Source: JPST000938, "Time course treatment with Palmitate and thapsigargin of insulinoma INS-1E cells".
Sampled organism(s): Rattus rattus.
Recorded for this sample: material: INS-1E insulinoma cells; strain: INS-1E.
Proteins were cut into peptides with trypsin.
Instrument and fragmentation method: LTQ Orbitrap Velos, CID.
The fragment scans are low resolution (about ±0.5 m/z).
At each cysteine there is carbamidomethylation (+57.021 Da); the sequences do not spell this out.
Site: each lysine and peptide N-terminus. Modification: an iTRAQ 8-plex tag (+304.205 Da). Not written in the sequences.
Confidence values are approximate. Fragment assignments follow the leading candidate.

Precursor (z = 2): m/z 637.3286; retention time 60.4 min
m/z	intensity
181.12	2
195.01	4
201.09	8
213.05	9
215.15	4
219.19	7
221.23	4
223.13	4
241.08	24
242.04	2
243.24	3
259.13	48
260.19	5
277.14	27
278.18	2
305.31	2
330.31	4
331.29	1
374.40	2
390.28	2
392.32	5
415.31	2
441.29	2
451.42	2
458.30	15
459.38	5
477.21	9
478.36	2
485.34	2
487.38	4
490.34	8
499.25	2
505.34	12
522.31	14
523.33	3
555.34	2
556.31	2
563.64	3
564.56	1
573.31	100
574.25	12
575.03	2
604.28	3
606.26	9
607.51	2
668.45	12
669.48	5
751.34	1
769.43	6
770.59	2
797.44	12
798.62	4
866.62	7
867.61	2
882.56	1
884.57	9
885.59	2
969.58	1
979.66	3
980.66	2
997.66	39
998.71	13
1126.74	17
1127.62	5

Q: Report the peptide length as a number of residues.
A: Length: 8 residues.

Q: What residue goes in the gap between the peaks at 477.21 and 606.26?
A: The residue matching the gap of 129.05 is glutamate (E), residue mass 129.04.

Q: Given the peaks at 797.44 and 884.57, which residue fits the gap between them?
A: The difference is 87.13, which corresponds to serine (S), residue mass 87.03.

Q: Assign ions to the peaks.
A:
ion	m/z
y2 +EE	277.14
y3 +I	390.28
y4 +S	477.21
y5 +E	606.26
b1 +S	392.32
b2 +L	505.34
b3 +Y	668.45
b4 +E	797.44
b5 +S	884.57
b6 +I	997.66
b7 +E	1126.74
y2-H2O	259.13
b2-H2O	487.38
b5-H2O	866.62
b6-H2O	979.66
y4 isotope	478.36
b3 isotope	669.48
b4 isotope	798.62
b5-H2O isotope	867.61
b5 isotope	885.59
b6-H2O isotope	980.66
b6 isotope	998.71
b7 isotope	1127.62

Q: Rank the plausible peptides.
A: SLYESIEE
Reliability: 99%
Alternatives: nothing close